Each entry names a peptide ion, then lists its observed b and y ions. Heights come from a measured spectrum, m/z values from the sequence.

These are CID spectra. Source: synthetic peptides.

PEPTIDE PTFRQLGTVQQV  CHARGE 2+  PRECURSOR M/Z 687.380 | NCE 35
246.145: 7 (y2) | 374.203: 8 (y3) | 451.248: 2 (b8++) | 473.272: 5 (y4) | 500.782: 5 (b9++) |
502.277: 5 (b4) | 564.812: 25 (b10++) | 574.320: 6 (y5) | 588.330: 4 (y10++) | 628.841: 100 (b11++) |
630.336: 11 (b5) | 631.341: 14 (y6) | 638.854: 4 (y11++) | 743.420: 39 (b6) | 744.425: 18 (y7) |
800.441: 12 (b7) | 872.484: 3 (y8) | 901.489: 25 (b8) | 1000.557: 61 (b9) | 1028.585: 3 (y9) |
1128.616: 36 (b10) | 1175.653: 4 (y10)

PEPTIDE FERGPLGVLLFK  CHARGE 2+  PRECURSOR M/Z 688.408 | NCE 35
277.118: 5 (b2) | 294.181: 33 (y2) | 395.265: 1 (y7++) | 407.265: 19 (y3) | 428.737: 8 (b8++) |
433.219: 10 (b3) | 485.279: 17 (b9++) | 490.241: 2 (b4) | 520.349: 18 (y4) | 541.821: 9 (b10++) |
550.353: 21 (y10++) | 615.356: 5 (b11++) | 619.418: 3 (y5) | 676.439: 11 (y6) | 700.378: 10 (b6) |
757.399: 7 (b7) | 856.468: 41 (b8) | 886.576: 4 (y8) | 943.598: 16 (y9) | 969.552: 64 (b9) |
1082.636: 100 (b10) | 1099.699: 1 (y10) | 1229.704: 41 (b11)

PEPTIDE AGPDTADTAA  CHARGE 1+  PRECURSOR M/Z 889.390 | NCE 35
341.146: 2 (b4) | 442.193: 6 (b5) | 513.230: 10 (b6) | 549.251: 3 (y6) | 628.257: 26 (b7) |
729.305: 35 (b8) | 761.331: 15 (y8) | 800.342: 100 (b9) | 818.353: 2 (y9)

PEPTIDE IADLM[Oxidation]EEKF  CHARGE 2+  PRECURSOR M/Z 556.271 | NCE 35
166.086: 10 (y1) | 185.128: 17 (b2) | 294.181: 17 (y2) | 300.155: 19 (b3) | 406.697: 3 (y6++) |
413.239: 6 (b4) | 423.224: 11 (y3) | 464.210: 18 (y7++) | 473.731: 24 (b8++) | 499.729: 4 (y8++) |
560.275: 6 (b5) | 689.317: 13 (b6) | 699.302: 28 (y5) | 812.386: 15 (y6) | 818.360: 51 (b7) |
927.413: 100 (y7) | 946.455: 41 (b8) | 998.450: 25 (y8)

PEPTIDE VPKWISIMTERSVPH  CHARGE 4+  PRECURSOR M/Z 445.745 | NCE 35
156.077: 2 (y1) | 253.130: 2 (y2) | 312.697: 1 (b5++) | 319.492: 2 (y8+++) | 356.213: 2 (b6++) |
357.187: 2 (y9+++) | 362.690: 1 (y6++) | 386.197: 3 (y10+++) | 413.214: 10 (y7++) | 423.892: 1 (y11+++) |
478.735: 14 (y8++) | 511.303: 3 (b4) | 528.799: 9 (b9++) | 535.277: 10 (y9++) | 542.301: 1 (b14+++) |
560.968: 100 (y14+++) | 578.793: 16 (y10++) | 624.387: 2 (b5) | 635.335: 2 (y11++) | 711.419: 2 (b6) |
714.887: 1 (b12++) | 728.374: 7 (y12++)